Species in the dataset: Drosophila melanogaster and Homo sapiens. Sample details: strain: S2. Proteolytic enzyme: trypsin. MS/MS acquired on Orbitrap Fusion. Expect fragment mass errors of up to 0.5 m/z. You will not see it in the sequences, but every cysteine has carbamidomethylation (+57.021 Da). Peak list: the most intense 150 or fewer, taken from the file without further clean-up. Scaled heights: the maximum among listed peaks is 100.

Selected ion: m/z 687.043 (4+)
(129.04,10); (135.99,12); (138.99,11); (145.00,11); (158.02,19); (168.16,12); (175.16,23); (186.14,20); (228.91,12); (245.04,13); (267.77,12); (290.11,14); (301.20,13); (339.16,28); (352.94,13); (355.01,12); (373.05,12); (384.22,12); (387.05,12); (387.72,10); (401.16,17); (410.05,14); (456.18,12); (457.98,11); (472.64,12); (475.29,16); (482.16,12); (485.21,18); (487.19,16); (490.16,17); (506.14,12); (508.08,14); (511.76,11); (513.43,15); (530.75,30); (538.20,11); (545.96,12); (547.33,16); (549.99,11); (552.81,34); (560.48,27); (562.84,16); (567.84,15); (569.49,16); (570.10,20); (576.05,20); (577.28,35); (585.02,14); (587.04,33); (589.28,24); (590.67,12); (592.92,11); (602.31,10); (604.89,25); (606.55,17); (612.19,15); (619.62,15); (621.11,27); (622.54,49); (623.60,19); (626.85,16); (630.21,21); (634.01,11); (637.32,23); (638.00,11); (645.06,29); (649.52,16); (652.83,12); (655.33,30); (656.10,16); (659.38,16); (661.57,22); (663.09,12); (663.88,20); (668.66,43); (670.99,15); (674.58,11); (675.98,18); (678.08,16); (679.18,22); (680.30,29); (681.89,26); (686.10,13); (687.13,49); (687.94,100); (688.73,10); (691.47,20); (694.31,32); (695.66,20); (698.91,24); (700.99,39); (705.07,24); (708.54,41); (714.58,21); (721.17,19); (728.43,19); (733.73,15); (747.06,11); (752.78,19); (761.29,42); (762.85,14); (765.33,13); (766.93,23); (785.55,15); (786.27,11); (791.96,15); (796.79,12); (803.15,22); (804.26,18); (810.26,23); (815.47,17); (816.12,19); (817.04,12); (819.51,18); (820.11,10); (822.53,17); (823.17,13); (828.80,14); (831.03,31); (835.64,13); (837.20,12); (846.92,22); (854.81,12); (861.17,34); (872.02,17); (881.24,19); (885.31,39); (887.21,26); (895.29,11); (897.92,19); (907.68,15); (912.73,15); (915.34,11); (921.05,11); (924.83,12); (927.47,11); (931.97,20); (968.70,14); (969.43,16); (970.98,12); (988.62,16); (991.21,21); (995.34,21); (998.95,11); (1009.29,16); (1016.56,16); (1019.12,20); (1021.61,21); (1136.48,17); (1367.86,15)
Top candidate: NASNQM[+15.9949]HVHDTASNDSNSNTNSIDR, probability 0.99
Mods: oxidation on M6 | Elemental formula: C104H165N39O47S | Share of listed intensity explained: 8% | Source protein: E3 ubiquitin-protein ligase RING1 (Sce, Q9VB08) | Observed mass: 2744.143 Da | Stretches of unproven order: N1-A2, S3-N4, Q5-V8, H9-S13, N14-D15, S16-S18, N19-N21, S22-I23
Identified fragments:
- 158.02: a2
- 168.16: b2-H2O
- 175.16: y1
- 186.14: b2
- 245.04: a3
- 290.11: y2
- 387.05: b4
- 490.16: y4
- 652.83: b12-H2O++
- 668.66: y12++
- 819.51: y7
- 820.11: b15++
- 924.83: y17++